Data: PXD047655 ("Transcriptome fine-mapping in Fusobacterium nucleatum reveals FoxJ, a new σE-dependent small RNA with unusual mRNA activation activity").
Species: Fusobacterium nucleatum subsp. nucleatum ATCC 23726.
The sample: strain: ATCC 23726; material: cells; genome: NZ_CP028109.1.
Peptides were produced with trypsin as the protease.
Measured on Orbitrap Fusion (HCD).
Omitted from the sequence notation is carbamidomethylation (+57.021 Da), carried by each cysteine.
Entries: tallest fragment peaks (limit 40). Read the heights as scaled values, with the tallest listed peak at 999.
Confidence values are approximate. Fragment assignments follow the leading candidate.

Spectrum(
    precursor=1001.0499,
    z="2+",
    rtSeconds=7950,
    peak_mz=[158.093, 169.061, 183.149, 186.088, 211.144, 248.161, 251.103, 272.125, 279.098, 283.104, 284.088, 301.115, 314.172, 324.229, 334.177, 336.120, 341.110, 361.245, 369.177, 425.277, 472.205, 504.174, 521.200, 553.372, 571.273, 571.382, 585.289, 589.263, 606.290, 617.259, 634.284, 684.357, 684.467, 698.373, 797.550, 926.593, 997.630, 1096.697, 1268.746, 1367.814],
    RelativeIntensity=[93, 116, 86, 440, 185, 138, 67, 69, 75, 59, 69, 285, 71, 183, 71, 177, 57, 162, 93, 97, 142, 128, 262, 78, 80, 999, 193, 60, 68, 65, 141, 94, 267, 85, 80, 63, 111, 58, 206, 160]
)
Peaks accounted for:
y2 248.161
y3 361.245
y5 571.382
y6 684.467
y7 797.550
y8 926.593
y9 997.630
y10 1096.697
y12 1268.746
y13 1367.814
b2 186.088
b3 301.115
b5 521.200
b6 634.284
y5-H2O 553.372
b2-NH3 169.061
b3-H2O 283.104
b3-NH3 284.088
b5-NH3 504.174
b6-NH3 617.259
a2 158.093
a6 606.290
int. LP-CO 183.149
int. LP 211.144
int. DY-CO 251.103
int. VGD 272.125
int. DY 279.098
int. AEI 314.172
int. ILP 324.229
int. YGI 334.177
int. DYG 336.120
int. PLLT 425.277
Suggested sequence: NADYGIVGDVAEILPLLTK
How sure: almost certain
PTMs: none; Explained intensity: 86%; Bond coverage: 13 of 18; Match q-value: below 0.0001; Protein: Rubredoxin (bcd, D5RDA0); Protein's organism: Fusobacterium nucleatum; Measured neutral mass: 2000.085 Da; Order not shown by the fragments: N1-A2, Y4-G5, G8-D9, P15-L16, T18-K19